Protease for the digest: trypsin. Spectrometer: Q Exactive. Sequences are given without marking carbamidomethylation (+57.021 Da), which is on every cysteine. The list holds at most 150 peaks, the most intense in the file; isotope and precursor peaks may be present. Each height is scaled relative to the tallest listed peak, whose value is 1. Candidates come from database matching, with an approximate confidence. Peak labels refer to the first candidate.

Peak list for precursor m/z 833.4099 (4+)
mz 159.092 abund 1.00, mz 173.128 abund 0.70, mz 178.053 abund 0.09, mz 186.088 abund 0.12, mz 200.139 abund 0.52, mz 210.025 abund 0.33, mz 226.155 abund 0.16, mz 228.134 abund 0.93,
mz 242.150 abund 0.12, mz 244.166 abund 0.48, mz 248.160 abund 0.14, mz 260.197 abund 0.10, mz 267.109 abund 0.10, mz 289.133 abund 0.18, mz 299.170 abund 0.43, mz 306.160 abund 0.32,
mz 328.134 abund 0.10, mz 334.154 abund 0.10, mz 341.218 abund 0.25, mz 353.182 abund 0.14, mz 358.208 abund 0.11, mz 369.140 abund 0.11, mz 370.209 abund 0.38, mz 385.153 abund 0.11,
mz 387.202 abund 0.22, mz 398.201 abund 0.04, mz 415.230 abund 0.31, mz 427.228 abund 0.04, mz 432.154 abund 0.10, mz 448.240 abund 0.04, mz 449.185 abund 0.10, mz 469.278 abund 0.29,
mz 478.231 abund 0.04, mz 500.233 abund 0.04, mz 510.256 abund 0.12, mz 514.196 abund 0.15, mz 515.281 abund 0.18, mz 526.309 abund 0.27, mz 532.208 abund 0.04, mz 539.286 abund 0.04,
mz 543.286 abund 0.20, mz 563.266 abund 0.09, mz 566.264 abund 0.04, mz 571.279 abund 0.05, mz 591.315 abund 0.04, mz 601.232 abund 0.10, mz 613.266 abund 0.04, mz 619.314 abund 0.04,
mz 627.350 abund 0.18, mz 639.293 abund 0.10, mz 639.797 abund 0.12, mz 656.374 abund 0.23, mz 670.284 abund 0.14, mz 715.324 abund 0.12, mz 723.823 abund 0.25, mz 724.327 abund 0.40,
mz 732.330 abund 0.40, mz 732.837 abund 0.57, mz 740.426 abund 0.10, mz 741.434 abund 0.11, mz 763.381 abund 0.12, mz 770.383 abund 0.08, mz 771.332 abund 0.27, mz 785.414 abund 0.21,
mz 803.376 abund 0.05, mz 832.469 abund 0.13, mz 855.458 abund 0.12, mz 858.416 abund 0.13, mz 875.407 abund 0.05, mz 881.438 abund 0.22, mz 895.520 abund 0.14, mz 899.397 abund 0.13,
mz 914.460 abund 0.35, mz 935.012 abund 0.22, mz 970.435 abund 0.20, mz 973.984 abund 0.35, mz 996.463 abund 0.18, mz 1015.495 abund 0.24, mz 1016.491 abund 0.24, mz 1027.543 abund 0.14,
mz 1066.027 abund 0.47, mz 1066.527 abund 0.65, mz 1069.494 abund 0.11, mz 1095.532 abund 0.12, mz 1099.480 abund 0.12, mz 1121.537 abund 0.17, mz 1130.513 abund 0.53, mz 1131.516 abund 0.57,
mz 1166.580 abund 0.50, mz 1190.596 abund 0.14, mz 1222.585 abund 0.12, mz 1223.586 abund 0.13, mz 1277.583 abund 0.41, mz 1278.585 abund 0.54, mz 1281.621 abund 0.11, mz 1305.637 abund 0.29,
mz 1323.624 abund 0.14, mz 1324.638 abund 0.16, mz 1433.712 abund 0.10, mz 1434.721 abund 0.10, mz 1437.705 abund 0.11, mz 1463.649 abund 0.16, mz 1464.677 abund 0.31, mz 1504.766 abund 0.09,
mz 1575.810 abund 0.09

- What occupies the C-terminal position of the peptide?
  Lysine, written K.

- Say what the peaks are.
  y2 +PK = 244.166; y3 +N = 358.208; y4 +G = 415.230; y5 +Q = 543.286; y6 +L = 656.374; y7 +E = 785.414; y8 +E = 914.460; y9 +I = 1027.543; y10 +Y = 1190.596; y11 +D = 1305.637; y12 +K = 1433.712; y13 +A = 1504.766; y14 +A = 1575.810; y20 2+ = 1066.027; b2 +VQ = 228.134; b3 +A = 299.170; b4 +A = 370.209; b5 +V = 469.278; b8 +GPM[+15.9949] = 770.383; y2-H2O = 226.155; y4-NH3 = 398.201; b4-NH3 = 353.182; b11-H2O = 1069.494; a2 = 200.139; AAV internal = 242.150; AKDY internal = 478.231; EELQ internal = 500.233; y20 2+ M+1 = 1066.527; y12 M+1 = 1434.721

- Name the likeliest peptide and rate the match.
    VQAAVGPM[+15.9949]TESLGQGQGQAAKDYIEELQGNPK (high)
Apparently also in the isolation window: TVWFDCDLTHEIK, charge 2, m/z 832.39; its peaks: y2 = 260.197; b3 = 387.202; y5 = 627.350; y6 = 740.426; y7 = 855.458; y8 = 1015.495; y9 = 1130.513; y10 = 1277.583